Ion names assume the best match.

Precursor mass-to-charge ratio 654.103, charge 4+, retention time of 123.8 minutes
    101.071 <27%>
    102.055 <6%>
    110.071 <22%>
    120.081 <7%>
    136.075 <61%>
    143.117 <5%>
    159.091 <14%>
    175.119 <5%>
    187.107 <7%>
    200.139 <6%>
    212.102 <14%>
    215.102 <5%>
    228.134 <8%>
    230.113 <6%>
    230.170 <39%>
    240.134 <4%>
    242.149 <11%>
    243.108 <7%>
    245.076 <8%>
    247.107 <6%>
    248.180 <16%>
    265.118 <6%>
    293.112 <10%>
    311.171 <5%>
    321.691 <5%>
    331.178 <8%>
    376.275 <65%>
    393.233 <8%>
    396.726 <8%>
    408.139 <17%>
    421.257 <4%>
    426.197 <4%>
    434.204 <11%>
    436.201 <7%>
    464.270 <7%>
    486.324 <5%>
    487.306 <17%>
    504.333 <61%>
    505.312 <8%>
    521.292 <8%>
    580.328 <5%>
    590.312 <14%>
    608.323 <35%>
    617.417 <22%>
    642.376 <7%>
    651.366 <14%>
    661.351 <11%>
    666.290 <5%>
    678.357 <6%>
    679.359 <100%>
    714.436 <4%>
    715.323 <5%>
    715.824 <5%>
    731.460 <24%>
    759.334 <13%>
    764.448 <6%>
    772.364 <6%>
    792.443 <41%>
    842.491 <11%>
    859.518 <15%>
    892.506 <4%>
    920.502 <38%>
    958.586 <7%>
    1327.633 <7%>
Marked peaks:
  376.28 y1
  504.33 y2
  617.42 y3
  731.46 y4
  859.52 y5
  958.59 y6
  393.23 b1
  464.27 b2
  521.29 b3
  608.32 b4
  679.36 b5
  792.44 b6
  920.50 b7
  1327.63 b10
  486.32 y2-H2O
  487.31 y2-NH3
  714.44 y4-NH3
  842.49 y5-NH3
  590.31 b4-H2O
  661.35 b5-H2O
  580.33 a4
  651.37 a5
  764.45 a6
  892.51 a7
  187.11 internal DV-CO
  200.14 internal VQ-CO
  212.10 internal GTA-H2O
  215.10 internal DV
  228.13 internal VQ
  230.11 internal GTA
  242.15 internal LQ
  243.11 internal QN
  245.08 internal ED
  265.12 internal YE-CO
  293.11 internal YE
  408.14 internal YED
  101.07 immonium Q
  102.06 immonium E
  136.08 immonium Y
  230.17 cleaved tag
Match: [TMT6plex]-YAGSALQYEDVGTAVQNLQK[TMT6plex] - 0.99
Molecular formula: C110[13C]8H187N27[15N]2O37 | Monoisotopic mass: 2612.3852 Da | Explained intensity: 80% | Backbone bonds with an ion: 14 of 19 | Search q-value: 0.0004 | Source protein: Vacuolar protein sorting-associated protein VTA1 homolog (Vta1, Q9CR26) | Protein positions: 280-299 | Taxon: Mus musculus | Order not fixed by the main ion series: Y8-D10, V11-A14

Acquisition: The sample derives from Mus musculus. Experimental condition: material: primary lung fibroblasts; tmt channels: control, hypoosmotic, hyperosmotic, low temperature, high temperature (duplicates) mixed in one run. The digesting enzyme was trypsin. Fragmentation: HCD; instrument: Q Exactive.